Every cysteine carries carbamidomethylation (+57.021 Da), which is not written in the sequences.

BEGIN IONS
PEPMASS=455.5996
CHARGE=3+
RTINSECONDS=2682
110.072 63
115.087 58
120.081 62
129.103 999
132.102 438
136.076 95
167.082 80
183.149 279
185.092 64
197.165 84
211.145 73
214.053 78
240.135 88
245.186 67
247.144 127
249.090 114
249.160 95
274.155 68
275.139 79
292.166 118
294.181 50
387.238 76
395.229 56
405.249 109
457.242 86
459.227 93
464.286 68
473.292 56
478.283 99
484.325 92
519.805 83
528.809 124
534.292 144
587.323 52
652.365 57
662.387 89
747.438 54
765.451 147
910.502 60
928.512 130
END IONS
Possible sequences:
1) KYLEKPITM[Oxidation]LL: 0.99
Molecular formula: C64H109N13O17S | Precursor mass error: -1.1 ppm | Protein: Dihydrolipoyllysine-residue acetyltransferase component of pyruvate dehydrogenase complex, mitochondrial (DLAT, P10515) | Location: 637-647 | Stretches of unproven order: K1-Y2, P6-M9
Peak assignments: 132.102 y1 | 534.292 b4 | 528.809 y9-NH3(2+) | 292.166 b2 | 405.249 b3 | 478.283 b8-H2O(2+) | 136.076 immonium Y | 459.227 internal PITM[Oxidation] | 662.387 b5 | 275.139 b2-NH3 | 387.238 b3-H2O | 274.155 b2-H2O | 245.186 y2

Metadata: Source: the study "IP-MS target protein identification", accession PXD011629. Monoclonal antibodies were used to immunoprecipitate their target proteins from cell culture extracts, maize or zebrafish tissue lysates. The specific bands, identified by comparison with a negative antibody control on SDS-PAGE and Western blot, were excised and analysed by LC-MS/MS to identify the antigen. The protease used was trypsin. The peptide ions were fragmented by HCD.